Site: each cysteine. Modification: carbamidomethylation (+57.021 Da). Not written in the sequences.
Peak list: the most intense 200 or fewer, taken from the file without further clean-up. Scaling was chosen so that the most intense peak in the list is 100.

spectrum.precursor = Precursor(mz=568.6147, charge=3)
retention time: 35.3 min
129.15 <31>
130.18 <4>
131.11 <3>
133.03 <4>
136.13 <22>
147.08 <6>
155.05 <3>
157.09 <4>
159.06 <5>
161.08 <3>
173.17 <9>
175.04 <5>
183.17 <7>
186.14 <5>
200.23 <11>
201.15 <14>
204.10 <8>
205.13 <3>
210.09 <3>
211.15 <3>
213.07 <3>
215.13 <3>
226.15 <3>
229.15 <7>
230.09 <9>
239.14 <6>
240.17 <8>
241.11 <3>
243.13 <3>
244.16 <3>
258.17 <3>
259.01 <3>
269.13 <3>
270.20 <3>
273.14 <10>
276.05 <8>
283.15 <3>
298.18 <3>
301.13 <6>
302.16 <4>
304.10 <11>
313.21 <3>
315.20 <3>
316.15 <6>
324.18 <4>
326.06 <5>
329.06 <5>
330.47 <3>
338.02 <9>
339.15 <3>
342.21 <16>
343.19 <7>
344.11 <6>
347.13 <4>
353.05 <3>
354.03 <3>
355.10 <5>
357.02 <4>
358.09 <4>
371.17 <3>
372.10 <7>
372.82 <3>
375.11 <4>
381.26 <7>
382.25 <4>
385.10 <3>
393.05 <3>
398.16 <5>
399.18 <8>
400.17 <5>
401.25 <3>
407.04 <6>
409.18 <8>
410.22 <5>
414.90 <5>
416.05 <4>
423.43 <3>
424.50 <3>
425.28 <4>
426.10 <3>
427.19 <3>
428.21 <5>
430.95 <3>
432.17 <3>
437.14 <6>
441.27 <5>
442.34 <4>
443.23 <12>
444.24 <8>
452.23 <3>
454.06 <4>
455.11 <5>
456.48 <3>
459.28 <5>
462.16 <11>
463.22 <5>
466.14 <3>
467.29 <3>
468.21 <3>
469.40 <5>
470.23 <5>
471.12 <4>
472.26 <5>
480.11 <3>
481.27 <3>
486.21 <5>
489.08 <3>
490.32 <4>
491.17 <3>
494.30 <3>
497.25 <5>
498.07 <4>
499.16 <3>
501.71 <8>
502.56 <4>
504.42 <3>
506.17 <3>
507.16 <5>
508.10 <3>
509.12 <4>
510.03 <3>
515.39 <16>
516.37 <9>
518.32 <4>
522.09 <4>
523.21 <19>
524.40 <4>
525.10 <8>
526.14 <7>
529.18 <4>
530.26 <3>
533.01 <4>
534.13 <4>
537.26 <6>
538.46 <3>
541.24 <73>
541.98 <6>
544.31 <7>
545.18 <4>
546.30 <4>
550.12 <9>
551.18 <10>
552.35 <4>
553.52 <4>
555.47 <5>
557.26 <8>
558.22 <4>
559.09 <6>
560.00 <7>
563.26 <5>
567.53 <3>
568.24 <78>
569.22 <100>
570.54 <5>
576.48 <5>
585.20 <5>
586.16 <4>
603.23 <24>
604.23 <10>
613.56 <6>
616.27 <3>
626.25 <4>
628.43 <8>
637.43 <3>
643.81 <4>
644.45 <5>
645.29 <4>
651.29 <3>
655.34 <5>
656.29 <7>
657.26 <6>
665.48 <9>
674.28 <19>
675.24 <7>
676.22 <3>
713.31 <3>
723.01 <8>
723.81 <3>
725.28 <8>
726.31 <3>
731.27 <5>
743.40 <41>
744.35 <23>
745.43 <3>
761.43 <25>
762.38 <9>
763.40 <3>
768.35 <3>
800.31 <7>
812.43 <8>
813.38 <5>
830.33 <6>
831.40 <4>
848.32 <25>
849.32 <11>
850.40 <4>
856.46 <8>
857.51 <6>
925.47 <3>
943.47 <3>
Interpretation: AKTVDLDLSSACTHSV
ID confidence: 99%
Molecular formula: C70H118N20O27S
Bonds covered: 11 of 15
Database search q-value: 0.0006
Protein: Solute carrier family 7 member 3 (SLC7A3, A0A8D0LQ05)
Measured neutral mass: 1702.822 Da
Residues the ladder does not order: A1-K2, V4-D5, H14-V16
Peak assignments:
183.17  b2-NH3
200.23  b2
301.13  b3
342.21  y3
381.26  y7++
443.23  y4
515.39  b5
603.23  y5
604.23  y5 isotope
628.43  b6
656.29  y6-H2O
674.28  y6
675.24  y6 isotope
743.40  b7
744.35  b7 isotope
761.43  y7
762.38  y7 isotope
848.32  y8
849.32  y8 isotope
856.46  b8

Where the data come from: Organism(s): Sus scrofa domesticus. The study asks which proteins in seminal plasma extracellular vesicles relate to sperm motility in boars. Eight Duroc boars were split into high and low sperm motility groups (four each), and vesicle proteomes were compared by label-free LC-MS/MS alongside whole-transcriptome sequencing. Protein cleavage by trypsin. Ion dissociation was performed by HCD. Fragment tolerance: 0.5 m/z.